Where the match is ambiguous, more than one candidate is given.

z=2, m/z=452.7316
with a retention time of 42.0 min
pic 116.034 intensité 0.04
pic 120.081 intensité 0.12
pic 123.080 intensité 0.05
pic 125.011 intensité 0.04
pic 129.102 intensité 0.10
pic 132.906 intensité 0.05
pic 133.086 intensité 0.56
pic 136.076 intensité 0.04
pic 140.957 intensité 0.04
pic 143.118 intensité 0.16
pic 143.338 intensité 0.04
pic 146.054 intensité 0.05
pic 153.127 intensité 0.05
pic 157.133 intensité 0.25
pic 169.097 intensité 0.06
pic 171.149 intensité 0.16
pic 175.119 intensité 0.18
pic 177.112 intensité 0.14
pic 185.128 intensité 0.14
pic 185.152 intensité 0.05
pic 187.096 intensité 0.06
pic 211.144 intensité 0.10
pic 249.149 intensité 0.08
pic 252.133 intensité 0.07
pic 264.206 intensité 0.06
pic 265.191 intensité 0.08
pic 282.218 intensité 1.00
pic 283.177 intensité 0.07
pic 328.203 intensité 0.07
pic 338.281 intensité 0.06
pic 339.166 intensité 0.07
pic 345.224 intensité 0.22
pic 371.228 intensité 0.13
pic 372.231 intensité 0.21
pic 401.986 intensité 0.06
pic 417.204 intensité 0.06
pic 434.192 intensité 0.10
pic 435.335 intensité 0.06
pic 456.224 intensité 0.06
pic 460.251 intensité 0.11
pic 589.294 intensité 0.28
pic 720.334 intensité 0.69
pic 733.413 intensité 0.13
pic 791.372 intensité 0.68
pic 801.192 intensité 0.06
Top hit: IAMEDGLR - 0.99
Mods: none
Molecular formula: C37H65N11O13S
Calculated monoisotopic mass: 903.4484 Da
Share of listed intensity explained: 37%
Bond coverage: 6 of 7
Specificity: one end was not made by the enzyme
Peak labels:
pic 116.034 intensité 0.04 none
pic 120.081 intensité 0.12 none
pic 123.080 intensité 0.05 none
pic 125.011 intensité 0.04 none
pic 129.102 intensité 0.10 none
pic 132.906 intensité 0.05 none
pic 133.086 intensité 0.56 none
pic 136.076 intensité 0.04 none
pic 140.957 intensité 0.04 none
pic 143.118 intensité 0.16 none
pic 143.338 intensité 0.04 none
pic 146.054 intensité 0.05 none
pic 153.127 intensité 0.05 none
pic 157.133 intensité 0.25 a2
pic 169.097 intensité 0.06 none
pic 171.149 intensité 0.16 none
pic 175.119 intensité 0.18 y1
pic 177.112 intensité 0.14 none
pic 185.128 intensité 0.14 b2
pic 185.152 intensité 0.05 none
pic 187.096 intensité 0.06 none
pic 211.144 intensité 0.10 none
pic 249.149 intensité 0.08 none
pic 252.133 intensité 0.07 none
pic 264.206 intensité 0.06 none
pic 265.191 intensité 0.08 none
pic 282.218 intensité 1.00 none
pic 283.177 intensité 0.07 none
pic 328.203 intensité 0.07 none
pic 338.281 intensité 0.06 none
pic 339.166 intensité 0.07 none
pic 345.224 intensité 0.22 y3
pic 371.228 intensité 0.13 none
pic 372.231 intensité 0.21 none
pic 401.986 intensité 0.06 none
pic 417.204 intensité 0.06 none
pic 434.192 intensité 0.10 none
pic 435.335 intensité 0.06 none
pic 456.224 intensité 0.06 none
pic 460.251 intensité 0.11 y4
pic 589.294 intensité 0.28 y5
pic 720.334 intensité 0.69 y6
pic 733.413 intensité 0.13 none
pic 791.372 intensité 0.68 y7
pic 801.192 intensité 0.06 none

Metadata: Digest: trypsin.